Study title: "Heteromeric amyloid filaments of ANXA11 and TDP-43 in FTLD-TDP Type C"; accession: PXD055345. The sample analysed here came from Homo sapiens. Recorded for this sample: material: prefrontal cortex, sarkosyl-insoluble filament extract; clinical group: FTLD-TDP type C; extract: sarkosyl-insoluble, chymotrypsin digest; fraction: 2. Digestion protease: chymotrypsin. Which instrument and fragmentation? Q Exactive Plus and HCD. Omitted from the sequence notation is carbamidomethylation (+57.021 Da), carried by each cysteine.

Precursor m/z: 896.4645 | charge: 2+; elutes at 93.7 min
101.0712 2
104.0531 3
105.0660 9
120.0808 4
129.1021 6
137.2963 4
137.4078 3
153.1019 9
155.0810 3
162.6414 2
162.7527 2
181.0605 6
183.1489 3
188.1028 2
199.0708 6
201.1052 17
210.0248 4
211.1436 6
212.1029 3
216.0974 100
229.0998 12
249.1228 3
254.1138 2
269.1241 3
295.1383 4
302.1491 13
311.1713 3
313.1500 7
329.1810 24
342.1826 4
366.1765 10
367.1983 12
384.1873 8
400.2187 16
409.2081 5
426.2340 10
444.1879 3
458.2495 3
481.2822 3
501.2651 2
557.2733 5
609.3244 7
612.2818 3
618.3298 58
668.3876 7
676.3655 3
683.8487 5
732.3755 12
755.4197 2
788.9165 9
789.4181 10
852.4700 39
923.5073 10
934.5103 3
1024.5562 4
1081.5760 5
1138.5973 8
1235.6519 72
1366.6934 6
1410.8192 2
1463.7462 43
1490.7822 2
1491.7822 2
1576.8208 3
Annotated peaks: 302.1491 -> y2 +PW; 458.2495 -> y3 +R; 668.3876 -> y5 +PL; 755.4197 -> y6 +S; 852.4700 -> y7 +P; 923.5073 -> y8 +A; 1024.5562 -> y9 +T; 1081.5760 -> y10 +G; 1138.5973 -> y11 +G; 1235.6519 -> y12 +P; 618.3298 -> y12++; 1366.6934 -> y13 +M; 683.8487 -> y13++; 1463.7462 -> y14 +P; 732.3755 -> y14++; 1576.8208 -> y15 +L; 788.9165 -> y15++; 216.0974 -> b2 +SQ; 329.1810 -> b3 +L; 426.2340 -> b4 +P; 557.2733 -> b5 +M; 1490.7822 -> b15; 609.3244 -> y12-H2O++; 199.0708 -> b2-NH3; 311.1713 -> b3-H2O; 409.2081 -> b4-NH3; 188.1028 -> a2; 155.0810 -> int(PG); 183.1489 -> int(LP-CO); 201.1052 -> int(PM-CO); 211.1436 -> int(LP); 212.1029 -> int(PGG); 229.0998 -> int(PM); 313.1500 -> int(PGGT); 342.1826 -> int(LPM); 384.1873 -> int(PGGTA); 101.0712 -> imm Q; 104.0531 -> imm M; 789.4181 -> y15++ M+1; 1491.7822 -> b15 M+1
Best candidate: SQLPMPGGTAPSPLRPW, 99%
PTMs: none
Error: +0.4 ppm
Intensity explained: 82%
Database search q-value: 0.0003
Protein match: Synapsin-3 (SYN3, O14994)
Observed mass: 1790.914 Da
Cleavage: one end was not made by the enzyme